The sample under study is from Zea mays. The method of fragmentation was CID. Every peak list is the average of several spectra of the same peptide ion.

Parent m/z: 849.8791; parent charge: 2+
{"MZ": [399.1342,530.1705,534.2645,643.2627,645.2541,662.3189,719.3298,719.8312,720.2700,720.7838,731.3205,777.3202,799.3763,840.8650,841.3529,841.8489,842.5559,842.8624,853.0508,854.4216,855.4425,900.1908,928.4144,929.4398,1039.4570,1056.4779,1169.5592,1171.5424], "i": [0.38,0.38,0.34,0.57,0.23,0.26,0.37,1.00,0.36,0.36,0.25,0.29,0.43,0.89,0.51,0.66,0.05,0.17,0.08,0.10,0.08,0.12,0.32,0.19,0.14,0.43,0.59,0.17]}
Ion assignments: [(534.26, "y4"), (662.32, "y5 +Q"), (799.38, "y6 +H"), (928.41, "y7 +E"), (1056.48, "y8 +Q"), (1169.56, "y9 +I"), (719.33, "y11++ +HM"), (399.13, "b3 +TC[Carbamidomethyl]H"), (530.17, "b4 +M"), (643.26, "b5 +I"), (720.27, "b11++"), (1039.46, "y8-NH3"), (840.87, "p-H2O++"), (841.35, "p-NH3++"), (720.78, "b11++ iso1"), (841.85, "p-NH3++ iso1")]
Candidate peptides:
1) TC[Carbamidomethyl]HMIQEHQNC[Carbamidomethyl]LK (confidence 0.99)
Molecular formula: C68H111N23O22S3; Theoretical neutral mass: 1697.7436 Da; Cleavages seen: 9 of 12